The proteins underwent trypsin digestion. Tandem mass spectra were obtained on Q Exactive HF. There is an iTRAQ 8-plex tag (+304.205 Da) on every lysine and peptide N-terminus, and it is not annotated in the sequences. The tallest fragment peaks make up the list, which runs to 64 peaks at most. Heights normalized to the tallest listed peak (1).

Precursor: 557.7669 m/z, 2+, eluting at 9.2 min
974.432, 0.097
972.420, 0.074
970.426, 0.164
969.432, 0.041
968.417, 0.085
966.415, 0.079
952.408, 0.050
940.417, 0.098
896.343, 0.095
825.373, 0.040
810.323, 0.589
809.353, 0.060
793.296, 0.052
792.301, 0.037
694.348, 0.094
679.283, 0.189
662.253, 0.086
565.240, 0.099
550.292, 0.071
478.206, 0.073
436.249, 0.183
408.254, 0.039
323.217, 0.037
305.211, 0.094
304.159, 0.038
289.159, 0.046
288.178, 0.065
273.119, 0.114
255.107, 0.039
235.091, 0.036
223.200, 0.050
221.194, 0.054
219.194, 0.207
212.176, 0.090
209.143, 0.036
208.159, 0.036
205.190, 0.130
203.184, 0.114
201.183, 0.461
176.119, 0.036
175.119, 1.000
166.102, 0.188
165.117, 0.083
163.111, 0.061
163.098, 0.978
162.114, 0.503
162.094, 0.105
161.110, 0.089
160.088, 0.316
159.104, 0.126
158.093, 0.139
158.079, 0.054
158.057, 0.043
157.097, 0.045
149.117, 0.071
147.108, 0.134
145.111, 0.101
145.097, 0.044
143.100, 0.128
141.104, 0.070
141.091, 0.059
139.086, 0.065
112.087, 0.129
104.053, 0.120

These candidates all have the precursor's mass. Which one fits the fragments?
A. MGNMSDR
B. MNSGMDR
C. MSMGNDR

B, that is, MNSGMDR.

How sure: 99%
Labelled peaks: 175.119 -> y1+ | 679.283 -> y6+ | 436.249 -> b1+ | 158.093 -> y1-NH3+ | 112.087 -> imm(R-NH3) | 104.053 -> imm(M) | 273.119 -> y2-NH3+ | 565.240 -> y5+ | 940.417 -> b6+ | 694.348 -> b4+ | 305.211 -> intact tag | 662.253 -> y6-NH3+ | 478.206 -> y4+ | 550.292 -> b2+ | 408.254 -> a1+